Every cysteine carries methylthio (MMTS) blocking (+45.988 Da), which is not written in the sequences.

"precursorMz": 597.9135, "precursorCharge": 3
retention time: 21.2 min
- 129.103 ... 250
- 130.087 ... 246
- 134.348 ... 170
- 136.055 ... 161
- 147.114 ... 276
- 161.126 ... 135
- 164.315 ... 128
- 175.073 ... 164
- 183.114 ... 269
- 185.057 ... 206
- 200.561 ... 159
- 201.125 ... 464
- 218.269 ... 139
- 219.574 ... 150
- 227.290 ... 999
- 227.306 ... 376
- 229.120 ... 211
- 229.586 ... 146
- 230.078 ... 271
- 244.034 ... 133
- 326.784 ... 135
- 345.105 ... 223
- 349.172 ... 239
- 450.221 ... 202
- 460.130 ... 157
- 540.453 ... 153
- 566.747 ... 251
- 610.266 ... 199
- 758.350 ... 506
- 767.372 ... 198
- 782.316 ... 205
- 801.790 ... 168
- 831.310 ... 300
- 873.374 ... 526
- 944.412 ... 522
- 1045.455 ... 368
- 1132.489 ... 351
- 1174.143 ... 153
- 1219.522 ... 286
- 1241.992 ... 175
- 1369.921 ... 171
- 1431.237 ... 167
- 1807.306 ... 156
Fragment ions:
147.11 → y(1)
349.17 → y(3)
450.22 → y(4)
758.35 → y(7)
873.37 → y(8)
944.41 → y(9)
1045.46 → y(10)
1132.49 → y(11)
566.75 → y(11)^2
1219.52 → y(12)
610.27 → y(12)^2
782.32 → y(15)^2
229.12 → b(2)
129.10 → y(1)-H2O
130.09 → y(1)-NH3
831.31 → b(8)-NH3
201.13 → a(2)
175.07 → int(SS)
230.08 → int(DN)
345.11 → int(DND)
460.13 → int(DNDD)
Top hit: IDNDDSSTADGNHTSDK (99%)
Chemical formula: C68H106N22O35
Theoretical neutral mass: 1790.7191 Da
Error: -0.2 ppm
Share of listed intensity explained: 57%
Bonds covered: 10 of 16
Measured neutral mass: 1790.719 Da

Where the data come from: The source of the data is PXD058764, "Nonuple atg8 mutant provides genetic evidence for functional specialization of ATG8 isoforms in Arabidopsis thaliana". The sample was sourced from Arabidopsis thaliana. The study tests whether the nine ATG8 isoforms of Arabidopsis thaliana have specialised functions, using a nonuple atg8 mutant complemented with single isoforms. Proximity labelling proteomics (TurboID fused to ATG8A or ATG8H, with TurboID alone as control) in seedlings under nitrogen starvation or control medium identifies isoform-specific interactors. Conditions of this sample: strain: Col-0; material: seedlings, 7-day-old; extract: streptavidin pull-down of biotinylated proteins, on-bead trypsin digest. The protease here was trypsin. MS instrument: Orbitrap Exploris 480 | fragmentation: HCD.